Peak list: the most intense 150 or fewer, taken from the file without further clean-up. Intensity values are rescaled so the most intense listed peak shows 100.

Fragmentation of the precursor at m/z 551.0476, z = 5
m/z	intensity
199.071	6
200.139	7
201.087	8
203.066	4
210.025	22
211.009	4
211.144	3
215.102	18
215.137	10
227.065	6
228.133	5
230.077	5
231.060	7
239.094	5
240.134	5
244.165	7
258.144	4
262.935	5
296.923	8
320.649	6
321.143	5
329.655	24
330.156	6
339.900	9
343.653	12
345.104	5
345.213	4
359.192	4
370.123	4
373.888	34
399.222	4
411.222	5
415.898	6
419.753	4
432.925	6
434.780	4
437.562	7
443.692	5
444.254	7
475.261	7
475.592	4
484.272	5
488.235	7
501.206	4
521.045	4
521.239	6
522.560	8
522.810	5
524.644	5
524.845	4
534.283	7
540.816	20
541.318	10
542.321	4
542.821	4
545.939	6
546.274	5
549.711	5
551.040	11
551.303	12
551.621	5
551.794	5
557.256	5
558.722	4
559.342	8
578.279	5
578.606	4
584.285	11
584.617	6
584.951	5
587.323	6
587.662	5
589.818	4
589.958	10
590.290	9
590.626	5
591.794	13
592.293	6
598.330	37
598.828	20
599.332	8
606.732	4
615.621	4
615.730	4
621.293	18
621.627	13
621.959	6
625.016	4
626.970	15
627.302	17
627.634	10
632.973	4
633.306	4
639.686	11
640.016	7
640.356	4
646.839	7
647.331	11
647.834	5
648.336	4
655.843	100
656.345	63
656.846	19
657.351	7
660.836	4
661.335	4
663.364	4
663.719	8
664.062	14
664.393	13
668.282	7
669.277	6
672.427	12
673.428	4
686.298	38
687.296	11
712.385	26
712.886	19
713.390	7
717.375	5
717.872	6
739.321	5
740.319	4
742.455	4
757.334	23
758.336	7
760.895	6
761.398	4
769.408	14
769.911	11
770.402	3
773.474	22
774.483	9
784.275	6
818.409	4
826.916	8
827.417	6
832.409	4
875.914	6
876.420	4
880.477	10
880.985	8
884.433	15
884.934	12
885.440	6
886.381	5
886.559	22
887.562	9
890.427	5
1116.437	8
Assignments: 419.753 y6^2, 484.272 y7^2 +E, 540.816 y8^2 +L, 598.330 y9^2 +D, 399.222 y9^3, 655.843 y10^2 +D, 437.562 y10^3, 712.385 y11^2 +L, 475.261 y11^3, 769.408 y12^2 +N, 826.916 y13^2 +D, 884.433 y14^2 +D, 589.958 y14^3, 632.973 y15^3 +E, 258.144 b2 +KE, 359.192 b3 +T, 488.235 b4 +E, 784.275 b6 +S[+79.9663]E, 589.818 y9-NH3^2, 646.839 y10-H2O^2, 647.331 y10-NH3^2, 760.895 y12-NH3^2, 818.409 y13-NH3^2, 875.914 y14-NH3^2, 240.134 b2-H2O, 557.256 b5-H3PO4, 686.298 b6-H3PO4, 343.653 b6-H3PO4^2, 757.334 b7-H3PO4, 886.381 b8-H3PO4, 443.692 b8-H3PO4^2, 501.206 b9-H3PO4^2, 1116.437 b10-H3PO4, 558.722 b10-H3PO4^2, 551.040 p^5, 200.139 NL-CO internal, 201.087 EA internal, 203.066 DD-CO internal, 228.133 NL internal, 230.077 DN internal, 231.060 DD internal, 345.104 DDN internal, 475.592 y11^3+i, 541.318 y8^2+i, 590.290 y14^3+i, 590.626 y14^3+2i, 598.828 y9^2+i, 599.332 y9^2+2i, 633.306 y15^3+i, 647.834 y10-NH3^2+i, 648.336 y10-NH3^2+2i, 656.345 y10^2+i, 656.846 y10^2+2i, 657.351 y10^2+3i, 687.296 b6-H3PO4+i, 712.886 y11^2+i, 713.390 y11^2+2i, 758.336 b7-H3PO4+i, 761.398 y12-NH3^2+i, 769.911 y12^2+i, 770.402 y12^2+2i, 827.417 y13^2+i, 876.420 y14-NH3^2+i, 884.934 y14^2+i, 885.440 y14^2+2i
Sequence: KETES[+79.9663]EAEDDNLDDLERHLREK, 0.95
Modifications: phosphorylation on S5
Formula: C108H176N33O49P
Calculated monoisotopic mass: 2750.2032 Da
Residues whose order the peaks leave open: K1-E2, S5-E6, R17-K22

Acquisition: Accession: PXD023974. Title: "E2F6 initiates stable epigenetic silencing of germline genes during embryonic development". Species sampled: Mus musculus. The study asks how the transcription factor E2F6, a PRC1.6 subunit, targets DNA methylation silencing to germline genes in early mouse embryonic development. For the proteomics part, anti-HA immunoprecipitations from nuclear extracts of mouse embryonic stem cells stably expressing 3xHA-E2F6 were compared with immunoprecipitations from untransfected control cells to identify E2F6 interaction partners. Conditions of this sample: strain: E14TG2a embryonic stem cells; material: nuclear extract; genotype: 3xHA-E2F6 expressing; treatment: anti-HA immunoprecipitation. Instrument used: Q Exactive Plus.